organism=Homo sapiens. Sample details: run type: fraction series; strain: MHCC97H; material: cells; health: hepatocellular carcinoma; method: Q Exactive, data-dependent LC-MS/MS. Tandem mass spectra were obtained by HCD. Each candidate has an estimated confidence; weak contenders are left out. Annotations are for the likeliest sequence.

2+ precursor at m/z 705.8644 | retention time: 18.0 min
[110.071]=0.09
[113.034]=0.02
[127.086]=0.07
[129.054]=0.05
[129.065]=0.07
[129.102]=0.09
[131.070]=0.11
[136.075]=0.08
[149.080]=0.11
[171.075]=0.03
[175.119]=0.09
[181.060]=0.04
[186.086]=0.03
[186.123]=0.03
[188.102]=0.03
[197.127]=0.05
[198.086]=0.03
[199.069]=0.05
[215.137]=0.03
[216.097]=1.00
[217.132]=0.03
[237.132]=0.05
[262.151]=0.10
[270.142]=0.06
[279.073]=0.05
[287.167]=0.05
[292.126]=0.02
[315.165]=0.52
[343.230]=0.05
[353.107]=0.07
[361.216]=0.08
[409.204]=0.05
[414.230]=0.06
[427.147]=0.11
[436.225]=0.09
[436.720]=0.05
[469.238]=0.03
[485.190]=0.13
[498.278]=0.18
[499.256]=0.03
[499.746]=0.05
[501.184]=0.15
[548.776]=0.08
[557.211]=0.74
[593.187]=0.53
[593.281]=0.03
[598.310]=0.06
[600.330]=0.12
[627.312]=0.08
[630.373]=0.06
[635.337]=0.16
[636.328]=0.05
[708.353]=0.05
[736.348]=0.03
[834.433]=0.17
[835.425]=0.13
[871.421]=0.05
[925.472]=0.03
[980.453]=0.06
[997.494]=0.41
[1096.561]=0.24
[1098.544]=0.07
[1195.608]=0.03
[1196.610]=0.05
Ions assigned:
175.119 y1
262.151 y2
361.216 y3
498.278 y4
635.337 y5
834.433 y7
997.494 y8
499.256 y8^2
1096.561 y9
548.776 y9^2
598.310 y10^2
216.097 b2
315.165 b3
414.230 b4
409.204 y7-NH3^2
198.086 b2-H2O
199.069 b2-NH3
188.102 a2
287.167 a3
237.132 int. HV
110.071 H immonium
136.075 Y immonium
Interpretation: TNVVYQAHHVSR 0.99
Calculated mass: 1409.7164 Da | Intensity explained: 49% | Cleavages seen: 9 of 11 | Source protein: Bifunctional 3'-phosphoadenosine 5'-phosphosulfate synthase 2 (PAPSS2, O95340) | Precursor neutral mass: 1409.714 Da | Residues whose order the peaks leave open: T1-N2, Q6-A7